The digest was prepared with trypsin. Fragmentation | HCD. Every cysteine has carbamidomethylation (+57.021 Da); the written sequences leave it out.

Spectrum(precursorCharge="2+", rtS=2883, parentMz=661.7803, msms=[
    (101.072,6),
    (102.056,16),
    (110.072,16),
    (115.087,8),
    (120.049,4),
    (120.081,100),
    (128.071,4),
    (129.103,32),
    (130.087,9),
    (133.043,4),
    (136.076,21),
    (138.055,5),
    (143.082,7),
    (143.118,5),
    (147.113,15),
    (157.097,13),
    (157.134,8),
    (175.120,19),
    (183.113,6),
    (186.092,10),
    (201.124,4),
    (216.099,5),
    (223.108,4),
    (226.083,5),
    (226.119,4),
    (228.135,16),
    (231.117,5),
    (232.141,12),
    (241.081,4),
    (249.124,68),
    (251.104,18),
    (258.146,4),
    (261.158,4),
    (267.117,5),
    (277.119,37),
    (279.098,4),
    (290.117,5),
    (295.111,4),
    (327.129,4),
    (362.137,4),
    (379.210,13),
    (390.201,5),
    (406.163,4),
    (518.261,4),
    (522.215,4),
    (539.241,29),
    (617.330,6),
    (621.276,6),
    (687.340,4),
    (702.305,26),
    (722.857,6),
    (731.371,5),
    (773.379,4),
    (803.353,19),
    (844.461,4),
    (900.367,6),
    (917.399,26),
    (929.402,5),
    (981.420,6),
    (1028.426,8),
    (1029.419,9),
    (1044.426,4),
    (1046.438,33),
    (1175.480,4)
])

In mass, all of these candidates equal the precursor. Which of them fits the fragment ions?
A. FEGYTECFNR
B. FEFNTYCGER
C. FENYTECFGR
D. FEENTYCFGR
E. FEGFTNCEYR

The answer is D. Matched b and y ions by option: 4 for A, 4 for B, 7 for C, 11 for D and 4 for E.

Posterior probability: 99%
Fragment assignments:
ion	m/z
y1	175.120
y2	232.141
y3	379.210
y4	539.241
y5	702.305
y6	803.353
y7	917.399
y8	1046.438
y9	1175.480
b2	277.119
b3	406.163
y4-NH3	522.215
y7-NH3	900.367
y8-H2O	1028.426
y8-NH3	1029.419
a2	249.124
int NT	216.099
E immonium	102.056
F immonium	120.081
C(cam) immonium	133.043
Y immonium	136.076
Likely interfering peptide: AAM[Oxidation]FTAGSNFNHVVQNEK, charge 3, m/z 660.98; its peaks: b2 143.082, y1 147.113, b3 290.117, y3 390.201, y4 518.261, y5 617.330